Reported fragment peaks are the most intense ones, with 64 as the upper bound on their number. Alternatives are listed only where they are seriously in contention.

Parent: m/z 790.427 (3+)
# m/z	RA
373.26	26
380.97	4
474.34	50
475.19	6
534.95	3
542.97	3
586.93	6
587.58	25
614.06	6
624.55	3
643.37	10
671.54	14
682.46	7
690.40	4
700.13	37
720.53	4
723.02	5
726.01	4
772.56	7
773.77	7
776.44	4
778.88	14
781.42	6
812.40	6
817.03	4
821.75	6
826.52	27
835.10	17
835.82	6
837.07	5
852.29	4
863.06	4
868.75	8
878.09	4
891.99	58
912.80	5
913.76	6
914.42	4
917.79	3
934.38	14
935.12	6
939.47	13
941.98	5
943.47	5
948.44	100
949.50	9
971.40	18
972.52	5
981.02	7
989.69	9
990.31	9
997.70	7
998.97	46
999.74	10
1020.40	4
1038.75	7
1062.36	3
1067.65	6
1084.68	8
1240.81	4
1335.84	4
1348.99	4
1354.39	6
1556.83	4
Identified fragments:
mz,ion
373.26,y(3) +PTR
474.34,y(4) +T
587.58,y(5) +L
971.40,y(9)
1084.68,y(10) +L
542.97,y(10)(2+)
700.13,b(13)(2+)
891.99,b(17)(2+)
948.44,b(18)(2+) +L
998.97,b(19)(2+) +T
682.46,y(6)-18
1067.65,y(10)-17
826.52,b(16)-18(2+)
939.47,b(18)-18(2+)
990.31,b(19)-18(2+)
643.37,b(12)(2+) or a(7)
671.54,y(12)(2+) or b(7)
475.19,y(4) M+1
972.52,y(9) M+1
Suggested sequence: LSDKVAGIEDQELGDVLLTPTR (prob. 99%)
Elemental formula: C102H173N27O37; Calculated monoisotopic mass: 2368.2486 Da; Intensity explained: 64%; Bonds covered: 5 of 21; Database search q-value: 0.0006; Source protein: Phosphoribosylformylglycinamidine cyclo-ligase (purM, A0A2T5IIF6); Protein positions: 206-227; Taxon: Trichococcus patagoniensis; Measured neutral mass: 2368.259 Da; Stretches of unproven order: L1-E12, G14-L17, P20-R22

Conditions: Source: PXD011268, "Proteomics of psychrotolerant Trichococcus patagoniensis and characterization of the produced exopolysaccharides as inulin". The sample analysed here came from Trichococcus patagoniensis. Conditions of this sample: strain: DSM 18806T; material: cells; treatment: growth at 30 °C; extract: French press lysate, in-gel tryptic digest; fraction: gel slice c. Digested with trypsin. Peptides were fragmented with CID and the spectra were recorded on LTQ Orbitrap. The fragment scans are low resolution (about ±0.5 m/z).